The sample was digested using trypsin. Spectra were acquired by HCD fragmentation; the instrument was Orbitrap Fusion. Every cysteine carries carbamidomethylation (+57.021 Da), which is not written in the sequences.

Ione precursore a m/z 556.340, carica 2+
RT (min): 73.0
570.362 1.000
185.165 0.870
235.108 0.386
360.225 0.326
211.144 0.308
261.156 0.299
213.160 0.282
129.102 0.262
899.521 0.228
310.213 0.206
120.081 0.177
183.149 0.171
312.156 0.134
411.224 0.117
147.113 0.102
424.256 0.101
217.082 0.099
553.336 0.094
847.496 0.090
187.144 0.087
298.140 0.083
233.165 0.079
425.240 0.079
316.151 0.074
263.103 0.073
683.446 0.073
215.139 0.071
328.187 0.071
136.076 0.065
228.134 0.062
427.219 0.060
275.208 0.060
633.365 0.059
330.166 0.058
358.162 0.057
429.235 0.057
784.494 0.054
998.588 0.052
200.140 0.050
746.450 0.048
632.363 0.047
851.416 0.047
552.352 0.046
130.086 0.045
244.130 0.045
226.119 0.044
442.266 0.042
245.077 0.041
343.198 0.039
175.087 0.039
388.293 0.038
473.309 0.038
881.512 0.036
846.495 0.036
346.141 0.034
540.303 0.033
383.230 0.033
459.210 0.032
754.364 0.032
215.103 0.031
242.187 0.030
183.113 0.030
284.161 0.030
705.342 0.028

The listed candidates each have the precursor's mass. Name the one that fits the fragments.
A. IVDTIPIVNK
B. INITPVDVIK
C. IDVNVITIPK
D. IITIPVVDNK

Candidate A, IVDTIPIVNK. Number of matched b and y ions: 12 for A, 4 for B, 4 for C and 3 for D.

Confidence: 99%
Assigned peaks: y1 at 147.11, y2 at 261.16, y3 at 360.23, y4 at 473.31, y5 at 570.36, y6 at 683.45, y7 at 784.49, y8 at 899.52, y9 at 998.59, b2 at 213.16, b3 at 328.19, b4 at 429.24, y1-H2O at 129.10, y1-NH3 at 130.09, y2-NH3 at 244.13, y3-NH3 at 343.20, y5-NH3 at 553.34, y8-H2O at 881.51, b4-H2O at 411.22, a2 at 185.17, internal IP-CO at 183.15, internal TI-CO at 187.14, internal IP at 211.14, internal VD at 215.10, internal TI at 215.14, internal DT at 217.08, internal VDT-H2O at 298.14, internal PIV at 310.21, internal DTI-H2O at 312.16, internal VDT at 316.15, internal DTI at 330.17, internal PIVN at 424.26, internal DTIP at 427.22